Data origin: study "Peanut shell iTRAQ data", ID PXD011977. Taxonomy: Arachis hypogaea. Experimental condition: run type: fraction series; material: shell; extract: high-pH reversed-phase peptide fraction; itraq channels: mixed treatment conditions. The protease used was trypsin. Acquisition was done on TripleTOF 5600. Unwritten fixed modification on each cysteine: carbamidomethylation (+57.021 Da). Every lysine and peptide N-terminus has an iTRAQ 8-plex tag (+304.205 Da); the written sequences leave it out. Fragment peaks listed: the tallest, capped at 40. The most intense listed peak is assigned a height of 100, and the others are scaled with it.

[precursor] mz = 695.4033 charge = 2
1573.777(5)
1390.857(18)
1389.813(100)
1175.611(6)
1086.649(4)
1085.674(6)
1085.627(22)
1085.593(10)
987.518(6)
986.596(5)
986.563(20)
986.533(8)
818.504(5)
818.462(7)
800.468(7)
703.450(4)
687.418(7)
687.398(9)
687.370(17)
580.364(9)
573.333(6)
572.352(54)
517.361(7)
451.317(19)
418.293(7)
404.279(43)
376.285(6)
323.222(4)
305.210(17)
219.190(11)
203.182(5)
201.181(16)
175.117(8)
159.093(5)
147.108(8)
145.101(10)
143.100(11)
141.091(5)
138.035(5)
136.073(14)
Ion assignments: 175.12 is y1 +R, 572.35 is y6, 687.37 is y7 +N[Deamidated], 800.47 is y8 +L, 986.53 is y9 +W, 404.28 is b1 +V, 703.45 is b3 +WL, 818.46 is b4 +N[Deamidated], 376.29 is a1, 1389.81 is prec, 159.09 is immonium W, 305.21 is tag ion
Best match: VWLN[Deamidated]GLGLGR
Posterior probability: 99%
Calculated mass: 1388.8083 Da; Error: -11.7 ppm; Intensity explained: 52%; Backbone bonds with an ion: 5 of 9; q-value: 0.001; Neutral mass: 1388.792 Da